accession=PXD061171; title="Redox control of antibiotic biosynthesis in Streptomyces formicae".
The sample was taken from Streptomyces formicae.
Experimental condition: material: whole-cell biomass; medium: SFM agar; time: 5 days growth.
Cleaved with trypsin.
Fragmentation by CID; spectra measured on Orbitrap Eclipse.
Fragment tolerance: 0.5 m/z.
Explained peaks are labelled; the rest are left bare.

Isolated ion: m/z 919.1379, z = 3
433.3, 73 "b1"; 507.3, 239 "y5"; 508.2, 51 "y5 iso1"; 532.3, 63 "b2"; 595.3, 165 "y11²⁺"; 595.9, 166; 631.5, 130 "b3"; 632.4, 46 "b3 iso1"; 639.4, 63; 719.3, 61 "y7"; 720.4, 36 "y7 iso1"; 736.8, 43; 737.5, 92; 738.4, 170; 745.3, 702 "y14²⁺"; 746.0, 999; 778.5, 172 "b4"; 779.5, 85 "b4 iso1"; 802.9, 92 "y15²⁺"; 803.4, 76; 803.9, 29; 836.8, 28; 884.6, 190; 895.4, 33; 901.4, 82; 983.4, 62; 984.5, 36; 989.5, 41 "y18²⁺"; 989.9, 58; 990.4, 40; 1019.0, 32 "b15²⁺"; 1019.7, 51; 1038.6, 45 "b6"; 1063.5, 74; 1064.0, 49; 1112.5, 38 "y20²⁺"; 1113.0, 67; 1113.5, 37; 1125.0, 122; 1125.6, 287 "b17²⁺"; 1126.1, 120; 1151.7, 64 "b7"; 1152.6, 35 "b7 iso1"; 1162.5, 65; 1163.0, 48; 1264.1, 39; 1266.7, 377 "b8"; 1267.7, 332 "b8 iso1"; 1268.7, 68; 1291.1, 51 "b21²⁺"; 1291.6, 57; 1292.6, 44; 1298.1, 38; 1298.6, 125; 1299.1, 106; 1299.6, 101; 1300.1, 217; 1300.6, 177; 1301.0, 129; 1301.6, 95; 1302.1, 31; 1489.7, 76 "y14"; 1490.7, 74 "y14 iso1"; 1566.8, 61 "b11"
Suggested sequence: (+304.21)-QVVFPYLN(+0.98)GQDLNSRPDSSASR (very high, 98%)
Elemental formula: C113[13C]7H188N32[15N]2O40
Calculated monoisotopic mass: 2754.3898 Da
Mass error: +0.8 ppm
Matched intensity: 46%
Bonds covered: 11 of 21
Species: Streptomyces formicae
Precursor neutral mass: 2754.392 Da
Residues whose order the peaks leave open: P5-Y6, G9-D11, L12-R15, P16-D17, S18-S21